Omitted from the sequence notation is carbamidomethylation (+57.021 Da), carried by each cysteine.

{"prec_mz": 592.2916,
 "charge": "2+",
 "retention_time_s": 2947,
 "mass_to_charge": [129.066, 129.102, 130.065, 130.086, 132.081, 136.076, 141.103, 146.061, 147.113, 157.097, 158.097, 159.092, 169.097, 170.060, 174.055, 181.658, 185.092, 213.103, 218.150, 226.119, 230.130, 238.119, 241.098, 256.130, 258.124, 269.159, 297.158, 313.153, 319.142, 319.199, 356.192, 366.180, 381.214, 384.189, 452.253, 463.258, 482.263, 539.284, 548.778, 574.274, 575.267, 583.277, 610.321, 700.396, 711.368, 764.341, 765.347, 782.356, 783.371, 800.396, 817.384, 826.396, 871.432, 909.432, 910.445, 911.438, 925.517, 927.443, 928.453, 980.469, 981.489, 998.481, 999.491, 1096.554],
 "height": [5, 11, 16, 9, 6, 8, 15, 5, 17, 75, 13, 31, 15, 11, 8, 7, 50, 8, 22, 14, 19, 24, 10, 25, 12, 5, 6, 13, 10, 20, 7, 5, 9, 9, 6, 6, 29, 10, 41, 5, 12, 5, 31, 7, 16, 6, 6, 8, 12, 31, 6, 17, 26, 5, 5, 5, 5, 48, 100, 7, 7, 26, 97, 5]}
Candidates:
#1 SPAGAW(+3.99)QYTAK (0.90)
Elemental formula: C53H78N14O17
Error: +1.4 ppm
Intensity explained: 70%
Backbone bonds with an ion: 10 of 10
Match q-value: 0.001
Neutral mass: 1182.569 Da
Residues whose order the peaks leave open: none
Labelled peaks:
y1	147.11
y2	218.15
y3	319.20
y4	482.26
y5	610.32
y6	800.40
y7	871.43
y8	928.45
y9	999.49
y10	1096.55
y10++	548.78
b2	185.09
b3	256.13
b4	313.15
b5	384.19
y1-H2O	129.10
y1-NH3	130.09
y6-NH3	783.37
y8-H2O	910.45
y8-NH3	911.44
y9-H2O	981.49
b3-H2O	238.12
b5-H2O	366.18
a2	157.10
a5	356.19
internal AG	129.07
internal PA-CO	141.10
internal PA	169.10
internal PAG	226.12
internal PAGA	297.16
internal W(+3.99)Q	319.14
Imm-Y	136.08
Imm-W	159.09

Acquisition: The specimen is from Mycobacterium tuberculosis H37Rv. Peptides were generated by digestion with trypsin. The experiment used Orbitrap Eclipse as its mass spectrometer.